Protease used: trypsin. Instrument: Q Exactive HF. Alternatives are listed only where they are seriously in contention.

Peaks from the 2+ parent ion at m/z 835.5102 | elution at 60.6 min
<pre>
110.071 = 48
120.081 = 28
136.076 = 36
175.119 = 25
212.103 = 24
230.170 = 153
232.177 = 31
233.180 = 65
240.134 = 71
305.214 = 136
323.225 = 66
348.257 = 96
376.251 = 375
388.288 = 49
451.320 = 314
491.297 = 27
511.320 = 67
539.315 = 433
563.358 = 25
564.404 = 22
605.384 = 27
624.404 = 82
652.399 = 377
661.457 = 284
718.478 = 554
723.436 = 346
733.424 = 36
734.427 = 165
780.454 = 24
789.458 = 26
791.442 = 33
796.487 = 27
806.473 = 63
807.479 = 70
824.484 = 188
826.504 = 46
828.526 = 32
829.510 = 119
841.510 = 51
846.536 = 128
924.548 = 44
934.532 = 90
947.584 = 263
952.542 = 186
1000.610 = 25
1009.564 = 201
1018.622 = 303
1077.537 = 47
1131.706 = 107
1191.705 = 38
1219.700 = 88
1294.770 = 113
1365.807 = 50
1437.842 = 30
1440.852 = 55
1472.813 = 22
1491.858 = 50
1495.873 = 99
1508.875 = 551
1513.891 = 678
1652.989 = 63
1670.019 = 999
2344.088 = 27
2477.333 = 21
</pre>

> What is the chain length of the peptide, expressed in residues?
The peptide has 10 residues.

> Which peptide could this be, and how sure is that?
[TMTpro]-AYIATQGPLK[TMTpro]
Posterior probability: 0.99

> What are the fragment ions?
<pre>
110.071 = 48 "unknown"
120.081 = 28 "unknown"
136.076 = 36 "immonium Y"
175.119 = 25 "unknown"
212.103 = 24 "unknown"
230.170 = 153 "unknown"
232.177 = 31 "unknown"
233.180 = 65 "unknown"
240.134 = 71 "unknown"
305.214 = 136 "tag ion"
323.225 = 66 "unknown"
348.257 = 96 "a1"
376.251 = 375 "b1"
388.288 = 49 "unknown"
451.320 = 314 "y1"
491.297 = 27 "unknown"
511.320 = 67 "a2"
539.315 = 433 "b2"
563.358 = 25 "unknown"
564.404 = 22 "y2"
605.384 = 27 "unknown"
624.404 = 82 "a3"
652.399 = 377 "b3"
661.457 = 284 "y3"
718.478 = 554 "y4"
723.436 = 346 "b4"
733.424 = 36 "unknown"
734.427 = 165 "unknown"
780.454 = 24 "unknown"
789.458 = 26 "unknown"
791.442 = 33 "unknown"
796.487 = 27 "a5"
806.473 = 63 "b5-H2O"
807.479 = 70 "unknown"
824.484 = 188 "b5"
826.504 = 46 "parent-H2O++"
828.526 = 32 "unknown"
829.510 = 119 "y5-NH3"
841.510 = 51 "unknown"
846.536 = 128 "y5"
924.548 = 44 "a6"
934.532 = 90 "b6-H2O"
947.584 = 263 "y6"
952.542 = 186 "b6"
1000.610 = 25 "y7-H2O"
1009.564 = 201 "b7"
1018.622 = 303 "y7"
1077.537 = 47 "unknown"
1131.706 = 107 "y8"
1191.705 = 38 "a9"
1219.700 = 88 "b9"
1294.770 = 113 "y9"
1365.807 = 50 "unknown"
1437.842 = 30 "unknown"
1440.852 = 55 "unknown"
1472.813 = 22 "unknown"
1491.858 = 50 "unknown"
1495.873 = 99 "unknown"
1508.875 = 551 "unknown"
1513.891 = 678 "unknown"
1652.989 = 63 "unknown"
1670.019 = 999 "parent"
2344.088 = 27 "unknown"
2477.333 = 21 "unknown"
</pre>